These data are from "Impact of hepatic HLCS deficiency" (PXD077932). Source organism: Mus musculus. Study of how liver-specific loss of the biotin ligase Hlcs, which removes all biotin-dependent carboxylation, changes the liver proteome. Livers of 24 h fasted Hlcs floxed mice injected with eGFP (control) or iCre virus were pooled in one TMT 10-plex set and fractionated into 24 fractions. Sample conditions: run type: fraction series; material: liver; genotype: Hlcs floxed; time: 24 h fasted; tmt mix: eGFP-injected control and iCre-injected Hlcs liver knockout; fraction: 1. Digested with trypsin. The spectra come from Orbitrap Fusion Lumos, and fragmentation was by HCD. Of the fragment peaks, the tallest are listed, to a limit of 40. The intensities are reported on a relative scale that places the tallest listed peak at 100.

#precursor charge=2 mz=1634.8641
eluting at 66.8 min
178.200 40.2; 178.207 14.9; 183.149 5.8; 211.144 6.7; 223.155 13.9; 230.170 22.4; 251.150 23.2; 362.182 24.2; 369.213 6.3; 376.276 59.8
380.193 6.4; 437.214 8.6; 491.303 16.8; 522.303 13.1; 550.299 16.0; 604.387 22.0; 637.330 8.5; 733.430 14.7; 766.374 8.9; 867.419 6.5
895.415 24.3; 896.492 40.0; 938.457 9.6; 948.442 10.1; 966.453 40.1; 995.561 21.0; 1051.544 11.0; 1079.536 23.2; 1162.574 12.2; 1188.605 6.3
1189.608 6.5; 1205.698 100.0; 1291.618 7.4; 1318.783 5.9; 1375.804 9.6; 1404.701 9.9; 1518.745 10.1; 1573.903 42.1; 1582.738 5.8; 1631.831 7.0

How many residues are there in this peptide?
A total of 27 residues.

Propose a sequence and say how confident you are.
HLEGLSEEAIM[+15.9949]ELNLPTGIPIVYELDK[+229.1629] [99%]

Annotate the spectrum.
y1 376.276, y2 491.303, y3 604.387, y4 733.430, y5 896.492, y6 995.561, y8 1205.698, y9 1318.783, y10 1375.804, y12 1573.903, b2 251.150, b3 380.193, b4 437.214, b5 550.299, b6 637.330, b7 766.374, b8 895.415, b9 966.453, b10 1079.536, b14 1582.738, b3-H2O 362.182, b9-H2O 948.442, b11-CH4SO 1162.574, b12-CH4SO 1291.618, b13-CH4SO 1404.701, b14-CH4SO 1518.745, b15-CH4SO 1631.831, b17-H2O²⁺ 938.457, a2 223.155, a5 522.303, a8 867.419, a10 1051.544, internal LP-CO 183.149, internal LP 211.144, internal LPTG 369.213, tag ion 230.170

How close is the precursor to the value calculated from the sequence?
The calculated value is m/z 1634.8648, and the resulting error is -0.5 ppm.

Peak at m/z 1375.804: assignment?
What appears at m/z 1375.804 is y10, namely the last 10 residues (GIPIVYELDK), charge 1+.

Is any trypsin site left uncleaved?
None present.

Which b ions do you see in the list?
b2, b3, b4, b5, b6, b7, b8, b9, b10 and b14.